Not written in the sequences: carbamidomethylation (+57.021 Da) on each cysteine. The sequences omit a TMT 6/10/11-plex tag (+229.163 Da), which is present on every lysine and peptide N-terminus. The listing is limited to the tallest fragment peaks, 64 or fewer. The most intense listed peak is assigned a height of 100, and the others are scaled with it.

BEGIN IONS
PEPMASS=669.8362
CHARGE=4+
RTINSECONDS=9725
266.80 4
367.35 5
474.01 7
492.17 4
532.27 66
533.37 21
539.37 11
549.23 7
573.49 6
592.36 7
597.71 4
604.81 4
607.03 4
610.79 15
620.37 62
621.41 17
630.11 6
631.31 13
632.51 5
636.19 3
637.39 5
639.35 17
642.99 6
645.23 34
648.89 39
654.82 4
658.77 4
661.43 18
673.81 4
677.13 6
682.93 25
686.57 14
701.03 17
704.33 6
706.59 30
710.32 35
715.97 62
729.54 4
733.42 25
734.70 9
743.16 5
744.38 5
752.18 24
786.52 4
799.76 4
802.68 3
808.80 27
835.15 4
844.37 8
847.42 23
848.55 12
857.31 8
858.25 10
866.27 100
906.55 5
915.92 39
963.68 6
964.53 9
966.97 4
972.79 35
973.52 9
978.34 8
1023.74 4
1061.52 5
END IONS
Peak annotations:
- y4, 532.27
- y5, 631.31
- y6, 744.38
- y12++, 752.18
- y13++, 808.80
- y14++, 866.27
- y15++, 915.92
- y16++, 972.79
- b2, 492.17
- b3, 549.23
- b4, 620.37
- b5, 733.42
- b6, 847.42
- b8, 1061.52
- b15++, 966.97
- a4, 592.36
- y4 isotope, 533.37
- b4 isotope, 621.41
- b6 isotope, 848.55
Match: FDGALNVDITEFQTNLVPYPR with a calcium ion in place of two protons (+37.947 Da) (unlocalised)
Conf.: 0.90
Protein match: Tubulin alpha chain (PAPYR_3322, A0ABQ8UMB2) | Taxon: Paratrimastix pyriformis

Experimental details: The sample comes from Paratrimastix pyriformis. Conditions of this sample: material: cells; tmt channels: differential centrifugation subcellular fractions (LOPIT). Proteolysis was carried out with trypsin. Note that the data were acquired on Orbitrap Fusion with CID fragmentation. Fragment masses are of low resolution, good to about 0.5 m/z.